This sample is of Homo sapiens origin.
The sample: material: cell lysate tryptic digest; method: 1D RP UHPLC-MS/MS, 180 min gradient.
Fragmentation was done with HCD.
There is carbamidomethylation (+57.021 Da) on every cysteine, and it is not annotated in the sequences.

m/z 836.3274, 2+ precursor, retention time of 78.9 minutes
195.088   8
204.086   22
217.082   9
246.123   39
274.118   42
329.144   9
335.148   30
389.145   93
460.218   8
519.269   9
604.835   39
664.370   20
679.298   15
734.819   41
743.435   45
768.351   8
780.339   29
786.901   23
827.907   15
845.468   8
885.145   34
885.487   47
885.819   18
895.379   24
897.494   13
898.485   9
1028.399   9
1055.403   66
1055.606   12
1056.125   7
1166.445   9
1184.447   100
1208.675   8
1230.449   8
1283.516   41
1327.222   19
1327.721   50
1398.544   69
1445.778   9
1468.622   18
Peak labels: internal-DT (217.082), a2 (246.123), b2 (274.118), y2 (335.148), b3 (389.145), y4 (519.269), y5 (679.298), y6 (780.339), y7 (895.379), y8 (1055.403), y9-H2O (1166.445), y9 (1184.447), y10 (1283.516), y11 (1398.544)
Top candidate: SWDVECDTCAICR, high
Chemical formula: C66H102N20O25S3
Theoretical neutral mass: 1670.6487 Da
From protein: RING-box protein 2 (RNF7, Q9UBF6)
Taxon: Homo sapiens
Measured neutral mass: 1670.640 Da